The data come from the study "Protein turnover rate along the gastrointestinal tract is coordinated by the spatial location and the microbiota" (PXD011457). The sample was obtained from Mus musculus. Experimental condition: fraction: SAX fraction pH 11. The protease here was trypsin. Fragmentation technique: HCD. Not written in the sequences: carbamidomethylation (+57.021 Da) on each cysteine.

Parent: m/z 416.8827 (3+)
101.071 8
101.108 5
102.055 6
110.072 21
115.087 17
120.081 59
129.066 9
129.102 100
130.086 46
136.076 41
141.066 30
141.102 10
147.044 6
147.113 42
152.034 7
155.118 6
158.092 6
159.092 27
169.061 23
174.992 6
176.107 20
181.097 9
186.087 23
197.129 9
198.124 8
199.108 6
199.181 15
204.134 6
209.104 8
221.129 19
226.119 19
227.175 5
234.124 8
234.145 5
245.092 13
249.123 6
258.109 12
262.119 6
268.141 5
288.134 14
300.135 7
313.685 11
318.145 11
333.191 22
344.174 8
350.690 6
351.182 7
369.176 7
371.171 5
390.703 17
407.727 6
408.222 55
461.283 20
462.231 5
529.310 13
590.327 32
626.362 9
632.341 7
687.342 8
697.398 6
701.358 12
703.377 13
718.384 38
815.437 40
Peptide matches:
- ANFTPQETRGK, probability 99%
Precursor error: +0.3 ppm
Backbone bonds with an ion: 7 of 10
Taxon: Mus musculus
Neutral mass: 1247.626 Da
Fragment assignments: 129.102 [y1-H2O], 120.081 [F immonium], 408.222 [y7^2], 130.086 [y1-NH3], 147.113 [y1], 815.437 [y7], 718.384 [y6], 590.327 [y5], 169.061 [b2-NH3], 186.087 [b2], 461.283 [y4], 701.358 [y6-NH3], 101.071 [Q immonium], 351.182 [y6-NH3^2], 204.134 [y2], 350.690 [y6-H2O^2], 158.092 [a2], 102.055 [E immonium], 101.108 [K immonium]